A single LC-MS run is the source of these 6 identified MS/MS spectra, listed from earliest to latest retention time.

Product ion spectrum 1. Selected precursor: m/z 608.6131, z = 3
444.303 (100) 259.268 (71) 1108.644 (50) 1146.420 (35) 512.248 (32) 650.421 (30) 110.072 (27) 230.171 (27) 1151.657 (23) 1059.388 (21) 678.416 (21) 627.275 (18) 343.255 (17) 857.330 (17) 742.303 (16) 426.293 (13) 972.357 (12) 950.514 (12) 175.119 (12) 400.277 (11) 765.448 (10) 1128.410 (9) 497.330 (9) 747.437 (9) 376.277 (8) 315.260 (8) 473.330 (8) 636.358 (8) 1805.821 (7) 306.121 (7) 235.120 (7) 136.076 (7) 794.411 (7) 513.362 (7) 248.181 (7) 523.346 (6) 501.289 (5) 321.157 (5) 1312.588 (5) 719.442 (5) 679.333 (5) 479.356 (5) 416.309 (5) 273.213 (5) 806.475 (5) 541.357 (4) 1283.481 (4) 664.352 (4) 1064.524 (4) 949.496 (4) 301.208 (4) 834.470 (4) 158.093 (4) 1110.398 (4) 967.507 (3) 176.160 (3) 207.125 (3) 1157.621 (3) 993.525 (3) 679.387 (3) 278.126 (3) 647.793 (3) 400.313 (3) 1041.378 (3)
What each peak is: immonium H at 110.072; immonium Y at 136.076; y1-NH3 at 158.093; y1 at 175.119; internal PH-CO at 207.125; whole tag at 230.171; internal PH at 235.120; a1 at 315.260; y2-NH3 at 321.157; b1 at 343.255; a2 at 416.309; b2-H2O at 426.293; b2 at 444.303; y4 at 512.248; a3 at 513.362; b3-H2O at 523.346; b3 at 541.357; y5 at 627.275; b10-H2O^2+ at 647.793; a4 at 650.421; b4 at 678.416; y6 at 742.303; b5-H2O at 747.437; b5 at 765.448; b6-H2O at 834.470; y7 at 857.330; b7-H2O at 949.496; b7 at 967.507; y8 at 972.357; y9-H2O at 1041.378; y9 at 1059.388; b8-H2O at 1064.524; y10-H2O at 1128.410; y10 at 1146.420; y11 at 1283.481; b10 at 1312.588
Possible identities:
  (+229.16)-LTPHSSDDDDSSYR, probability 99%
Modified residues: a TMT 6/10/11-plex tag on the N-terminus | Calculated monoisotopic mass: 1822.8172 Da | Precursor error: +0.1 ppm | Explained intensity: 64% | Source protein: 2-oxoisovalerate dehydrogenase subunit alpha (bfmBAA, P37940) | Location: 249-262 | Protein's organism: Bacillus subtilis | Measured neutral mass: 1822.817 Da | Stretches of unproven order: S11-Y13

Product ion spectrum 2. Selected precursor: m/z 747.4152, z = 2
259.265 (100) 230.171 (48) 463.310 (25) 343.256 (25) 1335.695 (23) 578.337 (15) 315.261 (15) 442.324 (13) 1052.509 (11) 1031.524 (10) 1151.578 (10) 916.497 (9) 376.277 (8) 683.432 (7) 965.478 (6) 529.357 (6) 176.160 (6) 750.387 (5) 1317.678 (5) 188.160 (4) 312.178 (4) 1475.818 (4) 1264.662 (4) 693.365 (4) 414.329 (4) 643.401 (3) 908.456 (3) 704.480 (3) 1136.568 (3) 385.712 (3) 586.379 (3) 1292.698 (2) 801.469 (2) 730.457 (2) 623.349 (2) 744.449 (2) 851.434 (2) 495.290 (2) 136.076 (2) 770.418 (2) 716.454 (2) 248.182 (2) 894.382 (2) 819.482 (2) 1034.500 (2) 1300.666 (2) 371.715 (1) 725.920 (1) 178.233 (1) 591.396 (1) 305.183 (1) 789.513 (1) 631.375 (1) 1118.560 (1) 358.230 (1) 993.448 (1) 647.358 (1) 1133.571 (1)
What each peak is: whole tag at 230.171; a1 at 315.261; b1 at 343.256; y1 at 376.277; a2 at 414.329; b2 at 442.324; y2 at 463.310; b3 at 529.357; y3 at 578.337; b4 at 586.379; b5 at 643.401; y4 at 693.365; a6 at 716.454; b6 at 744.449; y5 at 750.387; b7 at 801.469; y6 at 851.434; y7 at 908.456; b8 at 916.497; y8 at 965.478; b9 at 1031.524; y9-H2O at 1034.500; y9 at 1052.509; b10 at 1118.560; y10-H2O at 1133.571; y10 at 1151.578
Possible identities:
  (+229.16)-LVSGGTGDDSK(+229.16), probability 99%
Modified residues: a TMT 6/10/11-plex tag on the N-terminus and a TMT 6/10/11-plex tag on K11 | Calculated monoisotopic mass: 1492.8139 Da | Precursor error: +1.3 ppm | Explained intensity: 55% | Source protein: 1-pyrroline-5-carboxylate dehydrogenase 2 (putC, P94391) | Location: 384-394 | Protein's organism: Bacillus subtilis | Measured neutral mass: 1492.816 Da | Stretches of unproven order: none

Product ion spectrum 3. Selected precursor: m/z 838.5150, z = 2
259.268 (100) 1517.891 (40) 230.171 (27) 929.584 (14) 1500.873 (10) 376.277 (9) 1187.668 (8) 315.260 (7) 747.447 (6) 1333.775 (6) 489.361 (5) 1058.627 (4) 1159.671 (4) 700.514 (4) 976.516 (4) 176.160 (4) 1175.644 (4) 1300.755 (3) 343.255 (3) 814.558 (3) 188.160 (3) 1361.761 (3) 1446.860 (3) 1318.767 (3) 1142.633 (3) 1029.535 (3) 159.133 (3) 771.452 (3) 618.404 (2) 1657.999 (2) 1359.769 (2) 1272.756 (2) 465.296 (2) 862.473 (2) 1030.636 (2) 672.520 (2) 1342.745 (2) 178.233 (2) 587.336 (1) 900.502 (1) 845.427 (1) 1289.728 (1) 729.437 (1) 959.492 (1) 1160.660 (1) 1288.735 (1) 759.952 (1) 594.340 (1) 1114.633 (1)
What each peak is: whole tag at 230.171; a1 at 315.260; b1 at 343.255; y1 at 376.277; b4^2+ at 465.296; y2 at 489.361; internal K(+229.16)ND at 587.336; b6^2+ at 594.340; y3 at 618.404; a2 at 672.520; b2 at 700.514; y4-H2O at 729.437; y4 at 747.447; b3 at 814.558; y5 at 862.473; b4 at 929.584; y6-NH3 at 959.492; y6 at 976.516; a5 at 1030.636; b5 at 1058.627; a6 at 1159.671; b6 at 1187.668; a7 at 1272.756; b7 at 1300.755; y7 at 1333.775
Possible identities:
  (+229.16)-IK(+229.16)NDEELK(+229.16), probability 99%
Modified residues: a TMT 6/10/11-plex tag on the N-terminus, a TMT 6/10/11-plex tag on K2 and a TMT 6/10/11-plex tag on K8 | Calculated monoisotopic mass: 1675.0125 Da | Precursor error: +1.8 ppm | Explained intensity: 39% | Source protein: Arginase (rocF, P39138) | Location: 57-64 | Protein's organism: Bacillus subtilis | Measured neutral mass: 1675.015 Da | Stretches of unproven order: none

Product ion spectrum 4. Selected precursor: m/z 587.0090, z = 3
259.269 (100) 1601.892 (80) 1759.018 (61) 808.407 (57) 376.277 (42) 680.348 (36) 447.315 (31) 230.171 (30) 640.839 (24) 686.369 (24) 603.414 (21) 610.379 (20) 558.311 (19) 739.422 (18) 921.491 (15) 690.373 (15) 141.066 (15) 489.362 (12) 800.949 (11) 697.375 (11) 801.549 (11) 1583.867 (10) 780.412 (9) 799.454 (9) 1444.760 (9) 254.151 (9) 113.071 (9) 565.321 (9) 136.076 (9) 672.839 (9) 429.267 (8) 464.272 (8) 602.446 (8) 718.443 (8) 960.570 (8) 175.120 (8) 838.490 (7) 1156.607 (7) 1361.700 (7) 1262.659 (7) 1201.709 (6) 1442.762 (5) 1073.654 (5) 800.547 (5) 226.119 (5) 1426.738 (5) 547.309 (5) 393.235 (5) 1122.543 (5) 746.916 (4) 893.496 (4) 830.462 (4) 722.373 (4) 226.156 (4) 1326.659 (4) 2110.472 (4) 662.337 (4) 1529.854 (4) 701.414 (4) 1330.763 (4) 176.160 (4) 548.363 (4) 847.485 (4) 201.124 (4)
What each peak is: y1 at 175.120; whole tag at 230.171; b3 at 429.267; b4 at 558.311; y3 at 603.414; b5 at 686.369; y4-NH3 at 701.414; y4 at 718.443; b6 at 799.454; y5-NH3 at 830.462; y5 at 847.485; y6 at 960.570; y7 at 1073.654; b9 at 1156.607; y8 at 1201.709; y9 at 1330.763; prec at 1759.018
Possible identities:
  (+229.16)-GAAEQILEDAK(+229.16)R, probability 99%
Modified residues: a TMT 6/10/11-plex tag on the N-terminus and a TMT 6/10/11-plex tag on K11 | Calculated monoisotopic mass: 1758.0041 Da | Precursor error: +0.6 ppm | Explained intensity: 25% | Source protein: Ribonuclease Y (rny, O31774) | Location: 38-49 | Protein's organism: Bacillus subtilis | Measured neutral mass: 1758.005 Da | Stretches of unproven order: G1-A3, A10-K11
Looks chimeric with: (+229.16)-YATDQIVEYAK(+229.16), charge 3, m/z 587.00; its peaks: y1 at 376.277; y2 at 447.315; b2 at 464.272; b3 at 565.321; y3 at 610.379; b4 at 680.348; y4 at 739.422; b5 at 808.407; y5 at 838.490; b6 at 921.491

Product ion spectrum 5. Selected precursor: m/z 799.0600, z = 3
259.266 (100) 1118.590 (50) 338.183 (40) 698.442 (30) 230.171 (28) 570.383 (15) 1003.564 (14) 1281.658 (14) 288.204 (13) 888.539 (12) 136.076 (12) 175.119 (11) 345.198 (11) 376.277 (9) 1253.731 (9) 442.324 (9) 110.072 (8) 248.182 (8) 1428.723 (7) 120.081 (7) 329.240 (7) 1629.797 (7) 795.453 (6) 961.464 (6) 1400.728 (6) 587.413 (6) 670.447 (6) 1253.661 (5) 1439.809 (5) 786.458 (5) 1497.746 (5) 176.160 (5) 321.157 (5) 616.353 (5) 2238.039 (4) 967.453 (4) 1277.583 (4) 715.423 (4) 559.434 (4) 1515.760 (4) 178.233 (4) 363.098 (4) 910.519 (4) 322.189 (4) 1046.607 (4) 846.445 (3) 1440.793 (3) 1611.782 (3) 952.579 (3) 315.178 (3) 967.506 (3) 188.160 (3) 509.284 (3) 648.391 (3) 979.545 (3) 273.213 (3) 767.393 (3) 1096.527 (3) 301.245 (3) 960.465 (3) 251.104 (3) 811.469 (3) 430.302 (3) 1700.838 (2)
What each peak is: immonium F at 120.081; immonium Y at 136.076; y1 at 175.119; whole tag at 230.171; y2-NH3 at 321.157; y2 at 338.183; a1 at 559.434; b3 at 888.539; y8 at 967.453; b4 at 1003.564; b5 at 1118.590; a6 at 1253.661; y10 at 1277.583; b6 at 1281.658; a7 at 1400.728; b7 at 1428.723; b8-H2O at 1497.746; b8 at 1515.760; b9-H2O at 1611.782; b9 at 1629.797; b10 at 1700.838
Possible identities:
  (+229.16)-K(+229.16)WDDDYFSNAEIDYR, probability 99%
Modified residues: a TMT 6/10/11-plex tag on the N-terminus and a TMT 6/10/11-plex tag on K1 | Calculated monoisotopic mass: 2394.1534 Da | Precursor error: +2.0 ppm | Explained intensity: 42% | Source protein: Spore germination protein A3 (gerAC, P07870) | Location: 344-358 | Protein's organism: Bacillus subtilis | Measured neutral mass: 2394.158 Da | Stretches of unproven order: K1-D3, E11-D13

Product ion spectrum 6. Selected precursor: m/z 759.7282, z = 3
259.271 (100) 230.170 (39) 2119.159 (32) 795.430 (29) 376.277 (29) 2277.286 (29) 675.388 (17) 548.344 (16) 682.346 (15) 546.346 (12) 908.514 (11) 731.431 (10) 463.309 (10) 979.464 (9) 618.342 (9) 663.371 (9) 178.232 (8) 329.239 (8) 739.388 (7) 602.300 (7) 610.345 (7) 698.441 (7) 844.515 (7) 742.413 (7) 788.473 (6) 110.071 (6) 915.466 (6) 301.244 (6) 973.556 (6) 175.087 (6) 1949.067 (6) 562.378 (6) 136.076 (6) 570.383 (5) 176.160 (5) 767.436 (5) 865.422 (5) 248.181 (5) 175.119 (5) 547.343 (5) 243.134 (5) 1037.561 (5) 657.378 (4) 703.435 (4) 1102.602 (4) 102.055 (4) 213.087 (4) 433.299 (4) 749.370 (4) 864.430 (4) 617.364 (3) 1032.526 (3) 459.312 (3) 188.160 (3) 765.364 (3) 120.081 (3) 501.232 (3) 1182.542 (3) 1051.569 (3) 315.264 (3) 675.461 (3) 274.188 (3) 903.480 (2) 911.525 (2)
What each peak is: immonium E at 102.055; immonium F at 120.081; whole tag at 230.170; y1 at 376.277; y2-CH4SO at 459.312; y3-CH4SO at 546.346; y3 at 610.345; y4-CH4SO at 675.388; b4 at 682.346; b5-CH4SO at 731.431; y4 at 739.388; a5 at 767.436; y5-CH4SO at 788.473; b5 at 795.430; b6-CH4SO at 844.515; b6 at 908.514; b7-CH4SO at 973.556; b7 at 1037.561; b8-CH4SO at 1102.602
Possible identities:
  (+229.16)-M(+15.99)FTGIIEETGTIESM(+15.99)K(+229.16), probability 90%
Modified residues: a TMT 6/10/11-plex tag on the N-terminus, oxidation on M1, oxidation on M15 and a TMT 6/10/11-plex tag on K16 | Calculated monoisotopic mass: 2276.1686 Da | Precursor error: -2.5 ppm | Explained intensity: 36% | Source protein: Riboflavin synthase (ribE, P16440) | Location: 1-16 | Protein's organism: Bacillus subtilis | Measured neutral mass: 2276.163 Da | Stretches of unproven order: M1-G4, E8-I12, S14-M15

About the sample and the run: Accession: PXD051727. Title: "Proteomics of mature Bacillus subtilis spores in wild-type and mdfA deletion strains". This sample is of Bacillus subtilis PY79 origin. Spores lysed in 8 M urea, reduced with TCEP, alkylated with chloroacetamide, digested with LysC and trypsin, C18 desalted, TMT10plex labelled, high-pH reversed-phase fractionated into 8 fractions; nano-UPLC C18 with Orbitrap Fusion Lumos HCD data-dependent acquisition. Conditions of this sample: strain: PY79; material: mature spores; extract: high pH reversed-phase peptide fraction; fraction: 3. Proteolytic enzyme: trypsin.